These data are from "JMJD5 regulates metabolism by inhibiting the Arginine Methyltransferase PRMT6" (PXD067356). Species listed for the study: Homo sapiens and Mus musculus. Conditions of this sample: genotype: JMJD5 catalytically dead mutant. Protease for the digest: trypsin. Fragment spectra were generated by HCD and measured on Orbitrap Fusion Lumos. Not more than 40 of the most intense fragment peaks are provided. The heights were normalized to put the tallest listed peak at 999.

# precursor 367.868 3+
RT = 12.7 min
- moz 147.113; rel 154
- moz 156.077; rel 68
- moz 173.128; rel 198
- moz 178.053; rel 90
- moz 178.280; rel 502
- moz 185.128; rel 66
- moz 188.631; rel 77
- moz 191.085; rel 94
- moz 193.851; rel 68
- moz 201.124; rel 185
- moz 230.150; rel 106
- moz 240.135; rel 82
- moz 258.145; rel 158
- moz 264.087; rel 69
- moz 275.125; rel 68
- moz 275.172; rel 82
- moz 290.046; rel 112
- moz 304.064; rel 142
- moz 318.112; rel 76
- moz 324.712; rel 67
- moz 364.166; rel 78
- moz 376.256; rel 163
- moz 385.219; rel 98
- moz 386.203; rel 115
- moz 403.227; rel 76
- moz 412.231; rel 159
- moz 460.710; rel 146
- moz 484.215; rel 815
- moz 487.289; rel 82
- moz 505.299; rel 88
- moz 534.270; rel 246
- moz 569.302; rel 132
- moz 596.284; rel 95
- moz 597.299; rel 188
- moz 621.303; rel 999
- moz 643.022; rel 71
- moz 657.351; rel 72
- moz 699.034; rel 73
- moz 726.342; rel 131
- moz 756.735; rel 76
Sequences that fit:
1. (pyro)-QTRDLETKK | 0.95
Modified residues: cyclisation to pyroglutamate on the N-terminus
Elemental formula: C46H80N14O17
Bond coverage: 4 of 8
Neutral mass: 1100.582 Da
Order not shown by the fragments: Q1-D4, T7-K8
Annotation: 147.11: y1; 376.26: y3; 188.63: y3^2; 505.30: y4; 484.22: b4; 597.30: b5; 726.34: b6; 487.29: y4-H2O; 569.30: a5; 385.22: int RDL